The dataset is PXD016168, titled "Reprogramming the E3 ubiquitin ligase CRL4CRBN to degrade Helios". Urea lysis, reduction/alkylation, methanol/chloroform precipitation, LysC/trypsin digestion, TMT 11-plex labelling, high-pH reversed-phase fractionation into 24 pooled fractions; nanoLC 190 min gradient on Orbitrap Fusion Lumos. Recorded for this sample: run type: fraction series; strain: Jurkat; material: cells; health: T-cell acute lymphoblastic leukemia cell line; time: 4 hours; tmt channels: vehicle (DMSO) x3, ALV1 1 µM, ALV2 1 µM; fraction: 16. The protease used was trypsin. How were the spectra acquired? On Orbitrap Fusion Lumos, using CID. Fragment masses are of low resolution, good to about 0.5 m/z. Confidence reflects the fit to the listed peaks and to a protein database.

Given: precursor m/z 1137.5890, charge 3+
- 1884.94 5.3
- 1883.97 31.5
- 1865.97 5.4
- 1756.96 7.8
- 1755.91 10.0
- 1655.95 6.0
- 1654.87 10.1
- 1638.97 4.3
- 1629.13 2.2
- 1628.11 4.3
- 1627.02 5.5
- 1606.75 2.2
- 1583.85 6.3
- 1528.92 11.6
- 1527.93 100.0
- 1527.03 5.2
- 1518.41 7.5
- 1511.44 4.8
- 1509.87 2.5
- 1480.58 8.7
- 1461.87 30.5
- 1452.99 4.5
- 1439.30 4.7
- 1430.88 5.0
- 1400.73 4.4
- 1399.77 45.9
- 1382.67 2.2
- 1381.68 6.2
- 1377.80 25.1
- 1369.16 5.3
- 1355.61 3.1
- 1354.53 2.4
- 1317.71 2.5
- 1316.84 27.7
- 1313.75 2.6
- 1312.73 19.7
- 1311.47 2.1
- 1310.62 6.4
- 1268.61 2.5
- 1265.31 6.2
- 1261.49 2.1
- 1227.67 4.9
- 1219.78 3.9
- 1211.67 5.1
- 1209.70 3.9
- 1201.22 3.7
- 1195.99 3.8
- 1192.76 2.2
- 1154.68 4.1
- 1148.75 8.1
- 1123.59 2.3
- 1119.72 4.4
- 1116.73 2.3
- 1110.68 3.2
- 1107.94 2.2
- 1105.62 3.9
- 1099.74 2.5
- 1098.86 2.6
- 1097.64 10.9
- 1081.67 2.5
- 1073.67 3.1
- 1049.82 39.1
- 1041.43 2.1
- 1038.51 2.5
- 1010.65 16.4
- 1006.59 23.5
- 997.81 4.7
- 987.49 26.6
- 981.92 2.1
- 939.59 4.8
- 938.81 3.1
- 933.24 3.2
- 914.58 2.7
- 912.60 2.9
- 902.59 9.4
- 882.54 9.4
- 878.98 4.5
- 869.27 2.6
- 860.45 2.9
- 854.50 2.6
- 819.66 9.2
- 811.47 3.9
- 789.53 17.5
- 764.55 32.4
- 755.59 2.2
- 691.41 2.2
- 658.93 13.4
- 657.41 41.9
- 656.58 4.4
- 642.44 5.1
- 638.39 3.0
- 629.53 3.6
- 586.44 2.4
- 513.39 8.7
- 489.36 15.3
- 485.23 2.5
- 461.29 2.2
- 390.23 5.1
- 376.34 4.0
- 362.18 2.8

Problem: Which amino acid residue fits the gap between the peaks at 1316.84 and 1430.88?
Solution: Observed 114.04, residue mass 114.04, matched to asparagine (N).

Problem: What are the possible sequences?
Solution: (+229.16)-C(+57.02)VPAPGAGASGGTSPSATQPNPAVFIFEHK(+229.16)
Confidence: 0.99

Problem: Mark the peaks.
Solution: 362.18 is a1 | 376.34 is y1 | 390.23 is b1 | 489.36 is b2 | 513.39 is y2 | 586.44 is b3 | 642.44 is y3 | 657.41 is b4 | 658.93 is y9^2 | 764.55 is y11^2 | 789.53 is y4 | 811.47 is b6 | 882.54 is b7 | 902.59 is y5 | 914.58 is y14^2 | 939.59 is b8 | 1006.59 is y16^2 | 1010.65 is b9 | 1049.82 is y6 | 1097.64 is b10 | 1148.75 is y7 | 1154.68 is b11 | 1201.22 is y21^2 | 1211.67 is b12 | 1219.78 is y8 | 1265.31 is y23^2 | 1312.73 is b13 | 1313.75 is b13 isotope | 1316.84 is y9 | 1317.71 is y9 isotope | 1377.80 is y26^2 | 1399.77 is b14 | 1400.73 is b14 isotope | 1430.88 is y10 | 1461.87 is y28^2 | 1511.44 is y29^2 | 1518.41 is b29^2 | 1527.93 is y11 | 1528.92 is y11 isotope | 1583.85 is b16 | 1638.97 is y12-17 | 1654.87 is b17 | 1755.91 is b18 | 1865.97 is b19-18 | 1883.97 is b19 | 1884.94 is b19 isotope

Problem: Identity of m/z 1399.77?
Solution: The annotation at m/z 1399.77 is b14, which stands for the first 14 residues (CVPAPGAGASGGTS), charge 1+.

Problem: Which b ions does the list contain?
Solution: b1, b2, b3, b4, b6, b7, b8, b9, b10, b11, b12, b13, b14, b16, b17, b18, b19 and b29.